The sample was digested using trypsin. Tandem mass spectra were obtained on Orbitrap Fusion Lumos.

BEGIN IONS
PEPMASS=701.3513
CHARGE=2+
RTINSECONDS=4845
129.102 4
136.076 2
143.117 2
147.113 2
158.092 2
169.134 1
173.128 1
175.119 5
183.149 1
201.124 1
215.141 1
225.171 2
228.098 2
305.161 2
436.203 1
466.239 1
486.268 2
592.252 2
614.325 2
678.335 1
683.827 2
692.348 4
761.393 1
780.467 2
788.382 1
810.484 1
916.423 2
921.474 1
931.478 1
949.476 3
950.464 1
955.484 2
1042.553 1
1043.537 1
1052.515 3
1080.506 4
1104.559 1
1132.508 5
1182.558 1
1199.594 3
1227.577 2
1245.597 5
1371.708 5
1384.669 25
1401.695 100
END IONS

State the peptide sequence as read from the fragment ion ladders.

Taking the precursor at m/z 701.3513 with its charge of 2+, we get a neutral mass of 1400.688 Da.

y ladder as read from the C-terminus, with water plus a proton (19.018) as the base:
y1 175.119: +156.101 = R
y ion 788.382: +613.263 = a gap, not read here
y ion 916.423: +128.041 = Q
y ion 1132.508: +216.085 = tentatively D + T, or E + S, order unknown
y ion 1245.597: +113.089 = L/I
Spacing between the final y ion and MH+: 156.10 = R

Reading the b ions from the N-terminus, with a proton (1.007) as the start:
b ion 486.268: +485.261 = a gap, not read here
b ion 614.325: +128.057 = Q
b ion 761.393: +147.068 = F
b ion 949.476: +188.083 = tentatively S + T, order unknown
b ion 1080.506: +131.030 = M
b ion 1227.577: +147.071 = F
Final b -> MH+ less water: 156.11 = R

That gives RL[216.085]QF[188.083]MFR; these steps do not settle the rest. Mass does not tell L from I, so L stands for either.

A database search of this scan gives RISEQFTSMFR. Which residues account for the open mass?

The gap of 216.085 is SE, calculated 216.075.
The gap of 188.083 is TS, calculated 188.080.
The whole peptide comes to 1400.687 Da, against 1400.688 measured.

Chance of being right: 99%
Identified fragments: 1401.695 p | 175.119 y1 | 1245.597 y10 | 1132.508 y9 | 692.348 p-H2O++ | 1080.506 b9 | 1052.515 a9 | 1199.594 a10 | 949.476 b8 | 305.161 y2-NH3 | 916.423 y7 | 486.268 b4 | 614.325 b5 | 1227.577 b10 | 158.092 y1-NH3 | 466.239 b8-H2O++ | 921.474 a8 | 761.393 b6 | 436.203 y3-NH3 | 788.382 y6 | 931.478 b8-H2O